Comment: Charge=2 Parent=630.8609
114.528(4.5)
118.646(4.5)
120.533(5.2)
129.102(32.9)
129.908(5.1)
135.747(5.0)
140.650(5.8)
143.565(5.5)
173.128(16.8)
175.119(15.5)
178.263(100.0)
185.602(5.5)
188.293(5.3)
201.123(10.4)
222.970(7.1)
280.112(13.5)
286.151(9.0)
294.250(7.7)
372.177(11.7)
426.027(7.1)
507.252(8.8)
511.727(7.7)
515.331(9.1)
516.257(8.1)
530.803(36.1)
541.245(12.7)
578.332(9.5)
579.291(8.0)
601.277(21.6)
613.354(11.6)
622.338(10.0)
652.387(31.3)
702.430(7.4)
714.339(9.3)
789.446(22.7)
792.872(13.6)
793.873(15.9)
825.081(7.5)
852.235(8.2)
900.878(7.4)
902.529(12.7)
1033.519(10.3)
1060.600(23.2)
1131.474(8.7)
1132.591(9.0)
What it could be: {"TVSALHHVLQR": 0.99}
Mods: none
Precursor error: -2.1 ppm
Matched intensity: 31%
Backbone bonds with an ion: 6 of 10
Protein match: Pyridoxal kinase (RRP1B, A0A8I5NL40)
Residues: 871-881
Peak assignments:
* 530.803 = y9++
* 652.387 = y5+
* 1060.600 = y9+
* 789.446 = y6+
* 173.128 = a2+
* 175.119 = y1+
* 902.529 = y7+
* 201.123 = b2+
* 515.331 = y4+
* 286.151 = y2-NH3+

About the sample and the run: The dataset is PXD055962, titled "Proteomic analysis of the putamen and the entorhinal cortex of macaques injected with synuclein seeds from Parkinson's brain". Recorded for this sample: organism: Papio (baboon). Digestion: trypsin. The instrument was Orbitrap Fusion Lumos, and the fragmentation method was HCD.